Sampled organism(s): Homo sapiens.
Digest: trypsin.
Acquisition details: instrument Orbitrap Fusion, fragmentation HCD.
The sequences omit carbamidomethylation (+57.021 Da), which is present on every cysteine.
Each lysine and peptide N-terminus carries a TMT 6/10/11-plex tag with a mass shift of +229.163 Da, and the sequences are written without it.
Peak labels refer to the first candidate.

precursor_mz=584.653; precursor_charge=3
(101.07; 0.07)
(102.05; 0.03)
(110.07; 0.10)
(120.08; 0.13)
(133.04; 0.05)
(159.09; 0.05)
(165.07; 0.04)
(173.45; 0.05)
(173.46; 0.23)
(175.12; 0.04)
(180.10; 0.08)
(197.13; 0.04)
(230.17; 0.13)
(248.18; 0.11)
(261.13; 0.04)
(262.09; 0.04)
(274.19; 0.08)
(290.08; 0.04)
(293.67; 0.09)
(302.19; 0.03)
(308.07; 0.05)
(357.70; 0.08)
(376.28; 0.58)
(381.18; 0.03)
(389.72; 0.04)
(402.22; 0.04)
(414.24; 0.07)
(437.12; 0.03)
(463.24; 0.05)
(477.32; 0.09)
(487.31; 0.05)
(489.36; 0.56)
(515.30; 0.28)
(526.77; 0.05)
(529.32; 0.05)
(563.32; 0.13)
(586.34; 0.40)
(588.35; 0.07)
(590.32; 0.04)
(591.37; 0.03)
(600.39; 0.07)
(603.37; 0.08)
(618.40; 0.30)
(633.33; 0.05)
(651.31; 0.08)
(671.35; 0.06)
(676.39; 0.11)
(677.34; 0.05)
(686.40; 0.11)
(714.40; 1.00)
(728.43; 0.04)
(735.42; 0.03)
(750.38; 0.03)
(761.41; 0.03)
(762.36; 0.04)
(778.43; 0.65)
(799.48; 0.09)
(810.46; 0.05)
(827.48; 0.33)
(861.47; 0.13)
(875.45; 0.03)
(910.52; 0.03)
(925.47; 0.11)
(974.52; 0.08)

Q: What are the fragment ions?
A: 376.28: y1 +K, 489.36: y2 +L, 618.40: y3 +E, 778.43: y4 +C, 389.72: y4(2+), 925.47: y5 +M[Oxidation], 463.24: y5(2+), 402.22: b2 +DG, 515.30: b3 +L, 586.34: b4 +A, 714.40: b5 +Q, 827.48: b6 +L, 974.52: b7 +M[Oxidation], 600.39: y3-18, 761.41: y4-17, 861.47: y5-64, 810.46: b6-17, 910.52: b7-64, 487.31: a3, 686.40: a5, 563.32: p-64(3+), 261.13: internal LM[Oxidation], 262.09: internal CE-28, 290.08: internal CE, 308.07: internal M[Oxidation]C, 437.12: internal M[Oxidation]CE, 101.07: immonium Q, 102.05: immonium E, 133.04: immonium C(cam), 230.17: tag ion

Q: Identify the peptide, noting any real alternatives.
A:
* DGLAQLM[Oxidation]CELK (0.99)

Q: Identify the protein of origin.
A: Bifunctional epoxide hydrolase 2 (EPHX2, P34913), residues 134 to 144.

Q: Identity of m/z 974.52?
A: That's b7 at m/z 974.52, in other words the first 7 residues (DGLAQLM), charge 1+.

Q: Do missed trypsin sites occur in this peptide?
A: No site was missed.

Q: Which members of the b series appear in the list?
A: b2, b3, b4, b5, b6 and b7.